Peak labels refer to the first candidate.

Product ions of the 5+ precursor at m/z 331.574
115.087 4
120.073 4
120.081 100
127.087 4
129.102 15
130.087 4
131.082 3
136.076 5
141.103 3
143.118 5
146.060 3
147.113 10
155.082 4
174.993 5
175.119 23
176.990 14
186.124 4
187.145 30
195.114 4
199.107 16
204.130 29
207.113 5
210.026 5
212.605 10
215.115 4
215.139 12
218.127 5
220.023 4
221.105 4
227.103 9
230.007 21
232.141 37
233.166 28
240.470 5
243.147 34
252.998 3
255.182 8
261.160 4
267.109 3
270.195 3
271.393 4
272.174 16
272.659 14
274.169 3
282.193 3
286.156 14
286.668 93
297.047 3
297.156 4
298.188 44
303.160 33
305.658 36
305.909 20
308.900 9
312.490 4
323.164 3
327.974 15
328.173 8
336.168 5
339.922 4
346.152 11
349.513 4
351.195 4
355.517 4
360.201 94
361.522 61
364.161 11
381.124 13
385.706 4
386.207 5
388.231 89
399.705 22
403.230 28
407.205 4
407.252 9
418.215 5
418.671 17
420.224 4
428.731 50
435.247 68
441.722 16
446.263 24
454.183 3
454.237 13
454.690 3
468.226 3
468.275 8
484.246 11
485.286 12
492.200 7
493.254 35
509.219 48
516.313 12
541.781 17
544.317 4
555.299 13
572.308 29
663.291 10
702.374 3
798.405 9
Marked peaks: 120.081 -> imm(F), 360.201 -> y6++, 286.668 -> y5++, 435.247 -> b3, 361.522 -> y9+++, 428.731 -> y7++, 298.188 -> b2, 493.254 -> y8++, 243.147 -> y4++, 572.308 -> b4, 175.119 -> y1, 399.705 -> b6++, 541.781 -> y9++, 272.174 -> y2, 199.107 -> PE-CO internal, 327.974 -> parent-H2O^5, 286.156 -> y7+++, 555.299 -> y5-NH3, 346.152 -> HPE-H2O internal, 364.161 -> HPE internal, 484.246 -> y8-H2O++, 407.252 -> a3, 227.103 -> PE internal, 798.405 -> b6, 328.173 -> parent-NH3^5, 468.275 -> y4-NH3, 240.470 -> y6+++, 218.127 -> b3++, 418.215 -> b3-NH3, 420.224 -> y7-NH3++, 407.205 -> y10+++, 312.490 -> b7+++, 351.195 -> y6-H2O++, 267.109 -> EH internal, 270.195 -> a2, 702.374 -> y6-NH3
ID: (+27.99)-IRHHPEHFSGRPR
How sure: 85%
Modified residues: formylation on the N-terminus
Formula: C72H108N28O18
Bond coverage: 10 of 12
Protein: Fibronectin (FN1, P02751)
Order not fixed by the main ion series: I1-R2, G10-R11

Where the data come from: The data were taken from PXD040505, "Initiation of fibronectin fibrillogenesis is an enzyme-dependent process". The sample analysed here came from Homo sapiens. Cleavage enzyme: trypsin. The experiment used HCD for fragmentation.